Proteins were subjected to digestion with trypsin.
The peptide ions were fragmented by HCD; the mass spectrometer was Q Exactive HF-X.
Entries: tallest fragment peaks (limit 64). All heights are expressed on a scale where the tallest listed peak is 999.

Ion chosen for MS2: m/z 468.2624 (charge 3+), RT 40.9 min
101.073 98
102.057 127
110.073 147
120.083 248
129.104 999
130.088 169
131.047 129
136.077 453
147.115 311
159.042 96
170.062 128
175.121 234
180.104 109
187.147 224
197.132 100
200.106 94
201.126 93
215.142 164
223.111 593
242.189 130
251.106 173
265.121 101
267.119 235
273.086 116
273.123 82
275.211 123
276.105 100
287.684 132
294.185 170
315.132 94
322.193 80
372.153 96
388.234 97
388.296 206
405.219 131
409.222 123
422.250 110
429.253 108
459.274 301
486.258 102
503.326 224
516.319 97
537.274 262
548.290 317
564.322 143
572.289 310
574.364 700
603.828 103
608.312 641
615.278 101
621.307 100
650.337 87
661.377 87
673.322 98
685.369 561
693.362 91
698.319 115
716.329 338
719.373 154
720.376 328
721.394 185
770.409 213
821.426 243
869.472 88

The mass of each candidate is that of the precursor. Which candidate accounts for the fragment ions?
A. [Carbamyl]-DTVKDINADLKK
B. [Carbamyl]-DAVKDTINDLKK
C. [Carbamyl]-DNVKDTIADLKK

Best fit: C
b and y ions matched in the spectrum: 7 for A, 6 for B and 12 for C.

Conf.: 85%
Annotated peaks: y1-H2O = 129.10; y1-NH3 = 130.09; a1 = 131.05; y1 = 147.12; b1 = 159.04; b2 = 273.09; y2 = 275.21; y5^2+ = 287.68; b3 = 372.15; y3 = 388.30; y4 = 503.33; y9^2+ = 516.32; y5 = 574.36; b5 = 615.28; b6-H2O = 698.32; b6 = 716.33